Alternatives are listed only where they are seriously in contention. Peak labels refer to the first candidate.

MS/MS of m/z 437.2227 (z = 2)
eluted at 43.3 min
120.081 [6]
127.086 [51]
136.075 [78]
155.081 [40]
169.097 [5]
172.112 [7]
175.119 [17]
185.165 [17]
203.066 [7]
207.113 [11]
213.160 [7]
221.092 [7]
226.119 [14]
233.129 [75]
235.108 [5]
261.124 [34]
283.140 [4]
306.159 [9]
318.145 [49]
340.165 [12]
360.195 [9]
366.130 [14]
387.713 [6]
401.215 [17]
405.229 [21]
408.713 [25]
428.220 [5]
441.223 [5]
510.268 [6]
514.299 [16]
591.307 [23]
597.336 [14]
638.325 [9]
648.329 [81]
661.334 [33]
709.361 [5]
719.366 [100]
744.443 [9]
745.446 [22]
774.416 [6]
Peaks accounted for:
| m/z | ion |
|---|---|
| 175.12 | y1 +R |
| 306.16 | y2 +M |
| 405.23 | y3 +V |
| 591.31 | y4 +W |
| 648.33 | y5 +G |
| 719.37 | y6 +A |
| 408.71 | y7++ +P |
| 155.08 | b2 +GP |
| 226.12 | b3 +A |
| 283.14 | b4 +G |
| 127.09 | a2 |
| 428.22 | precursor-H2O++ |
| 169.10 | int. PA |
Sequence: GPAGWVMR 99%
Mods: none | Monoisotopic mass: 872.4327 Da | Precursor mass error: -2.1 ppm | Order not fixed by the main ion series: none

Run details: Species in the dataset: Yarrowia lipolytica and Rhodotorula toruloides. Enzyme used for proteolysis: trypsin. Fragmented by HCD.